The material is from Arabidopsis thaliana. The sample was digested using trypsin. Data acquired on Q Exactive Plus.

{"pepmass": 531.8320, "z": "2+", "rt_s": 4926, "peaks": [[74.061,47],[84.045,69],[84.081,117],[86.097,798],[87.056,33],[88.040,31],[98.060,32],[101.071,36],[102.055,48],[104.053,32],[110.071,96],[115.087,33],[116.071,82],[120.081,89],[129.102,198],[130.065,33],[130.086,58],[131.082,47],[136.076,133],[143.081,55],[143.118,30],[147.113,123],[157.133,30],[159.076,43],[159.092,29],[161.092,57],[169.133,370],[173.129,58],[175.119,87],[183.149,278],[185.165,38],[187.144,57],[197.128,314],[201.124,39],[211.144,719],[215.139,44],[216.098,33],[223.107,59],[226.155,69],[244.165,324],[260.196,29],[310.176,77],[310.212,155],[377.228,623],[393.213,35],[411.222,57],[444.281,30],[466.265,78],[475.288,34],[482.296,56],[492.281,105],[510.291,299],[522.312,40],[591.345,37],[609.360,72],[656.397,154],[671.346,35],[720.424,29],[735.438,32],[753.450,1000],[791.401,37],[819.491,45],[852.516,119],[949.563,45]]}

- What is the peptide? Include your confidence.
  1. VPLTTKYLK, 85%

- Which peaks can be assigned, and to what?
  y1 at 147.113; y2 at 260.196; y6 at 753.450; y6^2 at 377.228; y8^2 at 482.296; b2 at 197.128; b3 at 310.212; y1-H2O at 129.102; y1-NH3 at 130.086; y6-H2O at 735.438; a2 at 169.133; int. PL-CO at 183.149; int. LT-CO at 187.144; int. PL at 211.144; int. LT at 215.139; int. TKY at 393.213; int. LTTK at 444.281; immonium T at 74.061; immonium K-NH3 at 84.081; immonium L/I at 86.097; immonium Y at 136.076

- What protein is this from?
  Uncharacterized protein (AXX17_At3g39050, A0A178VGN7), residues 88 to 96 (shared; other genes: 2).

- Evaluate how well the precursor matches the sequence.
  Error +0.9 ppm vs. calculated m/z 531.8315.

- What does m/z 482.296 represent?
  Identity of m/z 482.296: y8^2 - the last 8 residues (PLTTKYLK), charge 2+.

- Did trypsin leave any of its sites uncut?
  1 missed: after K6.